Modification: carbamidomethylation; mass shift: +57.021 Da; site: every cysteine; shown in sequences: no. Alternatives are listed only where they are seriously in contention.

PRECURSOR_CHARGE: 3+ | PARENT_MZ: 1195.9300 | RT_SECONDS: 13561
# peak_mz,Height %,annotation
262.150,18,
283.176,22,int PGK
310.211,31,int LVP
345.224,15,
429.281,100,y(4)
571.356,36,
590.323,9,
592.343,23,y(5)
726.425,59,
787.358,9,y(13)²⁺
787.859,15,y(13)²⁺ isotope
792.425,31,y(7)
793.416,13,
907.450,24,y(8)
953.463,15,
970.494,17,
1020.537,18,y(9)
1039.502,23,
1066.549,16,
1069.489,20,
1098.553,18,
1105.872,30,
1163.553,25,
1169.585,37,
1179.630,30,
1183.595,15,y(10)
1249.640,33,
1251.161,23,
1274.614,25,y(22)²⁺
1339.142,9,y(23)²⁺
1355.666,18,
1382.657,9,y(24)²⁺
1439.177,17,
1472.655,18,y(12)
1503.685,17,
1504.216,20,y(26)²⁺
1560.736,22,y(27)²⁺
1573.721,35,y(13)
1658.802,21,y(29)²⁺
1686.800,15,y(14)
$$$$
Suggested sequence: GLVPVLENSQ[Deamidated]GQLIYESAITCEYLDEAYPGKK
Chance of being right: 75%
Lower-ranked matches: GLVPVLENSQGQLIYESAITCEYLDEAYPGKK selected as M+1, probability 10%
Protein: Glutathione S-transferase omega-1 (GSTO1, P78417); Position in protein: 70-101; Observed mass: 3584.768 Da

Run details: The sample comes from Homo sapiens. The sample: material: glioblastoma cell line cells. The method of fragmentation was HCD.